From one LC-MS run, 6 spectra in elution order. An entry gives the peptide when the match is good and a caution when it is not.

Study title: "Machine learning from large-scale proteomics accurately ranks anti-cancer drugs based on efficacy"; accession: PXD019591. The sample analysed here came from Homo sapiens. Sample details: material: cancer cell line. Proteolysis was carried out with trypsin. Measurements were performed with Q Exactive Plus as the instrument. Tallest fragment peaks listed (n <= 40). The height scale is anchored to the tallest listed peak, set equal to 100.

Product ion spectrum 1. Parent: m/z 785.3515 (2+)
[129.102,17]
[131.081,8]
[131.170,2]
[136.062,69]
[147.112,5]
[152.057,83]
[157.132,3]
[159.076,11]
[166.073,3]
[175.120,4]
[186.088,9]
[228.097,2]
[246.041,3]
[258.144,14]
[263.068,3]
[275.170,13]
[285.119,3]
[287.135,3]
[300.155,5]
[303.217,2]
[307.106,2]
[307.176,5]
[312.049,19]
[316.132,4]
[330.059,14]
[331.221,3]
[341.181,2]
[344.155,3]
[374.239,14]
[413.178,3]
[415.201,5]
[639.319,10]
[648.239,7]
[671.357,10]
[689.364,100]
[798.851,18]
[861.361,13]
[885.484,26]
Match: SAQGSSS[Phospho]PVPSMVQK
Confidence: 65%
Competing matches: SAQGSS[Phospho]SPVPSMVQK (20%); SAQGS[Phospho]SSPVPSMVQK (15%)
Interpreted peaks (best match):
147.112	y1
275.170	y2
374.239	y3
689.364	y6
885.484	y8
159.076	b2
287.135	b3
344.155	b4
129.102	y1-H2O
258.144	y2-NH3
671.357	y6-H2O
413.178	b5-H2O
131.081	a2
186.088	internal-QG
316.132	internal-PSM
415.201	internal-VPSM

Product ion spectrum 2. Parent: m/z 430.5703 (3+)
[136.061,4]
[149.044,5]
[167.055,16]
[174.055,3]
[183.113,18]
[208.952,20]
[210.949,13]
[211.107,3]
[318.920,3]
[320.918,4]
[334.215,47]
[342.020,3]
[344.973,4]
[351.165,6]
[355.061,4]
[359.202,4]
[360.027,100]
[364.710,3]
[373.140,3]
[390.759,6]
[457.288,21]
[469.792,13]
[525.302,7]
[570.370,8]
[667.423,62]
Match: AS[Phospho]LGTLPLGKPR
Confidence: 90%
Competing matches: nothing close
Intensity explained: 43%
Interpreted peaks:
457.288	y4
570.370	y5
667.423	y6
334.215	y6++
390.759	y7++
469.792	y9++
525.302	b6-H3PO4

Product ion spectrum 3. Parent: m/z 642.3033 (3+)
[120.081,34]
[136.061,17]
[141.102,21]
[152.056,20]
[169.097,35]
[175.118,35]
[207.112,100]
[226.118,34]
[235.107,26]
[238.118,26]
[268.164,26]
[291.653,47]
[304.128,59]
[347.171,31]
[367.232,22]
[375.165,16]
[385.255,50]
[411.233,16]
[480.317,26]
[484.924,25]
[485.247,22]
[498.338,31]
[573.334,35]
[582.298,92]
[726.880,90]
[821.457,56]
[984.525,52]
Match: SFS[Phospho]APATQAYGHEIPLR
Confidence: 90%
Competing matches: S[Phospho]FSAPATQAYGHEIPLR (10%)
Intensity explained: 59%
Interpreted peaks (best match):
175.118	y1
385.255	y3
498.338	y4
821.457	y7
411.233	y7++
984.525	y8
726.880	y13++
235.107	b2
304.128	b3-H3PO4
375.165	b4-H3PO4
207.112	a2
141.102	internal-AP-CO
169.097	internal-AP
120.081	Imm-F

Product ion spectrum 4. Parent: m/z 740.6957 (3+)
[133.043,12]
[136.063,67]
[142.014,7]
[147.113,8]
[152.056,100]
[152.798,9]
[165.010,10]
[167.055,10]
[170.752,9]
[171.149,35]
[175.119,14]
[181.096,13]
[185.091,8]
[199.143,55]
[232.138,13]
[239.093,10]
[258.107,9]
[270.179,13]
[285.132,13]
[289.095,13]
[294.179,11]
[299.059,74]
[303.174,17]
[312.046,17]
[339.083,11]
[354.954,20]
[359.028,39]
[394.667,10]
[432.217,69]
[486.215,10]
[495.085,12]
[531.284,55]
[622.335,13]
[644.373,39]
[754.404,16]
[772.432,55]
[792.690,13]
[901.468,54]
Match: VVAPTISS[Phospho]PVC[Carbamidomethyl]QEQLVEAGR
Confidence: 65%
Competing matches: VVAPTIS[Phospho]SPVC[Carbamidomethyl]QEQLVEAGR (25%); VVAPT[Phospho]ISSPVC[Carbamidomethyl]QEQLVEAGR (10%)
Interpreted peaks (best match):
175.119	y1
232.138	y2
303.174	y3
432.217	y4
531.284	y5
644.373	y6
772.432	y7
901.468	y8
199.143	b2
270.179	b3
754.404	y7-H2O
171.149	a2
258.107	internal-QE
289.095	internal-C[Carbamidomethyl]Q
133.043	Imm-C(cam)

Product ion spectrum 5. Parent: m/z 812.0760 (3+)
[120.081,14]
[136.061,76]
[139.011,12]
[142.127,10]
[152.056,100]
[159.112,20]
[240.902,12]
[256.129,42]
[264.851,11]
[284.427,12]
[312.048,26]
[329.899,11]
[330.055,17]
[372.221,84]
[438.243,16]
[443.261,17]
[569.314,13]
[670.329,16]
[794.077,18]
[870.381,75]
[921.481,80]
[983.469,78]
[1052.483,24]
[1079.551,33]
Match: [Acetyl]-AAPRPS[Phospho]PAISVSVSAPAFYAPQK
Confidence: 90%
Competing matches: nothing close
Intensity explained: 57%
Interpreted peaks:
372.221	y3
443.261	y4
921.481	y8
1079.551	y10
438.243	b4
870.381	b8
983.469	b9
1052.483	b10-H2O
256.129	internal-SAP
120.081	Imm-F

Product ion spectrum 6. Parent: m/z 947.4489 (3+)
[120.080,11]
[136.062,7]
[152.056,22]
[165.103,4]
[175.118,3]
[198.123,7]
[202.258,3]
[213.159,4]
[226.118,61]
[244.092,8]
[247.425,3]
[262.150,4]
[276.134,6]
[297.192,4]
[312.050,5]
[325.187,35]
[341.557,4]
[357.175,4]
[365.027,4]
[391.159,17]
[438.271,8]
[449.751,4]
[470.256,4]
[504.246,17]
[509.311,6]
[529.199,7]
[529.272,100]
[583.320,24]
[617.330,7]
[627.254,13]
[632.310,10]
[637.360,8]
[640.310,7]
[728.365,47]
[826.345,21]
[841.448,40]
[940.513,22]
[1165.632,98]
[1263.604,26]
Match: FQDLLSEENESTALPQVLAQPS[Phospho]TSR
Confidence: 55%
Competing matches: FQDLLSEENESTALPQVLAQPST[Phospho]SR (25%); FQDLLSEENESTALPQVLAQPSTS[Phospho]R (10%)
Interpreted peaks (best match):
175.118	y1
262.150	y2
627.254	y5
826.345	y7
1263.604	y11
632.310	y11++
276.134	b2
391.159	b3
504.246	b4
617.330	b5
529.272	y5-H3PO4
728.365	y7-H3PO4
841.448	y8-H3PO4
940.513	y9-H3PO4
1165.632	y11-H3PO4
583.320	y11-H3PO4++
198.123	internal-PQ-CO
213.159	internal-VL
226.118	internal-PQ
244.092	internal-QD
325.187	internal-PQV
357.175	internal-QDL
438.271	internal-LPQV
509.311	internal-PQVLA
120.080	Imm-F